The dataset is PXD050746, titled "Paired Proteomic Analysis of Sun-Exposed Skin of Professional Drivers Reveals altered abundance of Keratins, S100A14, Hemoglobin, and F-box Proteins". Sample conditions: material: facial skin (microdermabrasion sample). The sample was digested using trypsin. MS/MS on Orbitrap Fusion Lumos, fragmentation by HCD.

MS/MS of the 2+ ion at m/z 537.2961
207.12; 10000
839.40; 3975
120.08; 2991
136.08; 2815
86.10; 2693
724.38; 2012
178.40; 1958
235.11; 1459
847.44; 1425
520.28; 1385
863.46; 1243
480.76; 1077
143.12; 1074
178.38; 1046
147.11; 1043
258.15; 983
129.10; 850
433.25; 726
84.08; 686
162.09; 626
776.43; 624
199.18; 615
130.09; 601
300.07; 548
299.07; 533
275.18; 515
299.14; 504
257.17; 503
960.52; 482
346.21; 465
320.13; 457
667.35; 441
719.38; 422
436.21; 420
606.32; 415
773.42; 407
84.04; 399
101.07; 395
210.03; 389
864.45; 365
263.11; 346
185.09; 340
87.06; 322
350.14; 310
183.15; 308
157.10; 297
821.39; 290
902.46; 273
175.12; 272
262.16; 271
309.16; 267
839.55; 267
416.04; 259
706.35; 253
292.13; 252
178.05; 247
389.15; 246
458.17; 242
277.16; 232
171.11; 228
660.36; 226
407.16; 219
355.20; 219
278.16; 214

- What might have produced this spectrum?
  1. LPSGLAVSSDK - 99%

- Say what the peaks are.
    86.10 L/I immonium
  863.46 y9+
  480.76 y10++
  147.11 y1+
  129.10 y1-H2O+
  84.08 K-NH3 immonium
  776.43 y8+
  130.09 y1-NH3+
  960.52 y10+
  436.21 y4+
  606.32 y6+
  183.15 a2+
  355.20 b4+

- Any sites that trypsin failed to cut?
  Zero.

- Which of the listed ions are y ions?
  y1, y4, y6, y8, y9 and y10.

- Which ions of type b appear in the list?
  b4.

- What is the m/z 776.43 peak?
  Ion y8+ is the peak at m/z 776.43: the last 8 residues (GLAVSSDK), charge 1+.